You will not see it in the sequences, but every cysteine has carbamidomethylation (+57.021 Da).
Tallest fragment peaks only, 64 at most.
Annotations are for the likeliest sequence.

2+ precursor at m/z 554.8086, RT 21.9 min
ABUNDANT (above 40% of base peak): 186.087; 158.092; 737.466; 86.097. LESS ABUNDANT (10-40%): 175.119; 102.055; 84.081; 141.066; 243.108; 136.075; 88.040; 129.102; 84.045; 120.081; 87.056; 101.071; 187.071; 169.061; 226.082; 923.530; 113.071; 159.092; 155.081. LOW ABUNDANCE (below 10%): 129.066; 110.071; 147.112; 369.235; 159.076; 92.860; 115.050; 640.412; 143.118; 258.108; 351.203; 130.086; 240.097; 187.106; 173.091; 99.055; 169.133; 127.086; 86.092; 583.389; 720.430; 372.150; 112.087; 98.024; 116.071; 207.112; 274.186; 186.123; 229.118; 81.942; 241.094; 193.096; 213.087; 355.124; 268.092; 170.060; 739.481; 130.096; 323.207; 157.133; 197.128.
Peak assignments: 175.119 is y1 | 274.186 is y2 | 583.389 is y5 | 640.412 is y6 | 737.466 is y7 | 369.235 is y7++ | 923.530 is y9 | 186.087 is b2 | 243.108 is b3 | 372.150 is b4 | 169.061 is b2-NH3 | 226.082 is b3-NH3 | 355.124 is b4-NH3 | 87.056 is a1 | 158.092 is a2 | 101.071 is int AG-CO | 127.086 is int PG-CO | 129.066 is int AG | 155.081 is int PG | 159.076 is int GE-CO | 169.133 is int PV-CO | 187.071 is int GE | 197.128 is int PV | 240.097 is int AGE-H2O | 258.108 is int AGE | 351.203 is int PGPV | 84.045 is imm E-H2O | 86.097 is imm L/I | 102.055 is imm E | 112.087 is imm R-NH3
Match: NAGEPGPVLVR
Probability: 99%
Elemental formula: C48H81N15O15
Calculated mass: 1107.6037 Da
Precursor mass error: -0.9 ppm
Intensity explained: 70%
Cleavages seen: 7 of 10
Termini: one end was not made by the enzyme

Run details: Experimental condition: organism: bioreactor microbial community (Methylocystis, Pseudoxanthomonas, Meiothermus); treatment: methane with selenate as electron acceptor. The enzyme used for digestion was trypsin. Instrument: Q Exactive Plus; fragmentation: HCD.